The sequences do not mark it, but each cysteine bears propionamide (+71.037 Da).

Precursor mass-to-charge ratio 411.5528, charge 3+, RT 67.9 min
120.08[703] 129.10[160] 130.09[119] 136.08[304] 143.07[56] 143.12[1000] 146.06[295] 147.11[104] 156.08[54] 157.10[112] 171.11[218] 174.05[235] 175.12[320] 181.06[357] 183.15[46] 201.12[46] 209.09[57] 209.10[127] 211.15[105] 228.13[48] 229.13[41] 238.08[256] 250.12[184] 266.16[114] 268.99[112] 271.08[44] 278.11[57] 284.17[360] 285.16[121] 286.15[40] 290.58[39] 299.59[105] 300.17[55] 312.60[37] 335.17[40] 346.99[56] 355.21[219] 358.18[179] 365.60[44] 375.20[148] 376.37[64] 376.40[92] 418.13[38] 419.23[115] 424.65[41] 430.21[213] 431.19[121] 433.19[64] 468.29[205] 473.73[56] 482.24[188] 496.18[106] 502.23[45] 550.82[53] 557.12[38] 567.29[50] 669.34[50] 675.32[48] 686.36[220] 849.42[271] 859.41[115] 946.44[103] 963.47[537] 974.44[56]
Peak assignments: 129.10 [a2]; 130.09 [y1-NH3]; 136.08 [immonium Y]; 147.11 [y1]; 157.10 [b2]; 266.16 [y2-H2O]; 284.17 [y2]; 285.16 [internal GIN]; 335.17 [y5-NH3^2+]; 355.21 [y3]; 468.29 [y4]; 473.73 [y7-NH3^2+]; 482.24 [y7^2+]; 496.18 [internal NYW(diox)]; 567.29 [y9^2+]; 669.34 [y5-NH3]; 686.36 [y5]; 849.42 [y6]; 946.44 [y7-NH3]; 963.47 [y7]
Proposed sequence: VGINYW(diox)LAHK - 0.90
Monoisotopic mass: 1231.6350 Da | Precursor error: +1.3 ppm | Protein: Alpha-lactalbumin (LALBA, P00711) | Taxon: Bos taurus | Measured neutral mass: 1231.637 Da | Order not shown by the fragments: none

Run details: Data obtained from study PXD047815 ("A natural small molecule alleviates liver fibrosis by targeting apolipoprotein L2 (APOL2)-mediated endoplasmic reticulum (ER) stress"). Organism(s): Homo sapiens. Nondenaturing lysis with protease/phosphatase inhibitors; anti-APOL2 immunoprecipitation with Protein A/G magnetic beads (IgG control); elution, 10% SDS-PAGE, in-gel digestion; LC-MS/MS on Q Exactive. Sample details: strain: LX-2; material: cell lysate; treatment: TGF-β1. Proteolysis: trypsin. Instrument: Q Exactive, HCD.